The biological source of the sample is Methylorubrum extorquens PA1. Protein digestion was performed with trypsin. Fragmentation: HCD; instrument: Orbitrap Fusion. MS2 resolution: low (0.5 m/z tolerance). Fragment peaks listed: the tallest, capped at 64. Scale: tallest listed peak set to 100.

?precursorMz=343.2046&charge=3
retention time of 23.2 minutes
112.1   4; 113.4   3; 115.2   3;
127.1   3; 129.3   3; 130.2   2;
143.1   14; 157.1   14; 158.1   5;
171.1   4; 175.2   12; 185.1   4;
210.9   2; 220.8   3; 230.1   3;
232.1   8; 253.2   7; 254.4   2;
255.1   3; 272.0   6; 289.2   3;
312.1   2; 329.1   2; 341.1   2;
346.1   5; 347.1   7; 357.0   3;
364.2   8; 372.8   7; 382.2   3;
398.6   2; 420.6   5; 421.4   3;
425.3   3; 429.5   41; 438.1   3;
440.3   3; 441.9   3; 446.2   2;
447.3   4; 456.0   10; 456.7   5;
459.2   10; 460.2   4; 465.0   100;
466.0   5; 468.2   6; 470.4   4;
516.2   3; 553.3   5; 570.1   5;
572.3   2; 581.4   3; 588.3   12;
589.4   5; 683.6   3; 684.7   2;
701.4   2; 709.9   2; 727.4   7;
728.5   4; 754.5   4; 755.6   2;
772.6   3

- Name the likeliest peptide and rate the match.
  1) VALRELGNR: 0.99

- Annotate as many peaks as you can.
  a2 (143.1); y1-18 (157.1); b2 (171.1); y1 (175.2); y2 (289.2); y3 (346.1); y7(2+) (429.5); b4 (440.3); y8-18(2+) (456.0); y4 (459.2); y8(2+) (465.0); y5 (588.3); y5 M+1 (589.4)